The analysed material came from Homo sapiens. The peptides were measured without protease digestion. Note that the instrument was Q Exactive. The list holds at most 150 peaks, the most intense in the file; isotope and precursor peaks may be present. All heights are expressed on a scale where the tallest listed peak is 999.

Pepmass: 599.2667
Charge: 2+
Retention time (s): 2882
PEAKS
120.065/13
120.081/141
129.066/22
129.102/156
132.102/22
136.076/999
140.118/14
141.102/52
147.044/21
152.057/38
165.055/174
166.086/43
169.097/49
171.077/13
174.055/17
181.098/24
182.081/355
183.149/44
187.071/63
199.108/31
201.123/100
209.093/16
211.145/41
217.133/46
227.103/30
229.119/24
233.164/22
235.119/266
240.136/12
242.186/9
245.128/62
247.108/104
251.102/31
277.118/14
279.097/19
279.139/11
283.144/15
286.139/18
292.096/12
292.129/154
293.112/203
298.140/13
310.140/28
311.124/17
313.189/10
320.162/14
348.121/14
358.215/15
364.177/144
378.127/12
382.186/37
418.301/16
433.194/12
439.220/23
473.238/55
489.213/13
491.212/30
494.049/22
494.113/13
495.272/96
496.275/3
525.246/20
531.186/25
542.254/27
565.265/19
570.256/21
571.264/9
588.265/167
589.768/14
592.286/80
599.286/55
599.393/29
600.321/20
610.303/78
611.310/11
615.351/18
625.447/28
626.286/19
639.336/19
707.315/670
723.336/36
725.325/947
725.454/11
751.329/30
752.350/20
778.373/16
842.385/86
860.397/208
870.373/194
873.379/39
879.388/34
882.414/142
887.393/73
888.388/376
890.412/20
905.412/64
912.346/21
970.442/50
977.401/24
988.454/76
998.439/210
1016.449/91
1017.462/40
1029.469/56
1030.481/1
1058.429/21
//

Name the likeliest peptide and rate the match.
HPFIDDYQY
Confidence: 99%

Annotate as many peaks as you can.
immonium F = 120.081 | immonium Y = 136.076 | y1 = 182.081 | ID-CO internal = 201.123 | PF-CO internal = 217.133 | ID internal = 229.119 | b2 = 235.119 | PF internal = 245.128 | DY-CO internal = 251.102 | DY internal = 279.097 | y2-H2O = 292.129 | y2-NH3 = 293.112 | y2 = 310.140 | PFI internal = 358.215 | b3-H2O = 364.177 | b3 = 382.186 | PFID internal = 473.238 | FIDD internal = 491.212 | b4 = 495.272 | b4 M+1 = 496.275 | PFIDD internal = 588.265 | b5-H2O = 592.286 | b5 = 610.303 | b5 M+1 = 611.310 | b6-H2O = 707.315 | b6 = 725.325 | PFIDDY internal = 751.329 | a7 = 860.397 | b7-H2O = 870.373 | b7 = 888.388 | a8 = 988.454 | b8-H2O = 998.439 | b8 = 1016.449

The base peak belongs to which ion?
It is immonium Y at m/z 136.076: the immonium ion of tyrosine.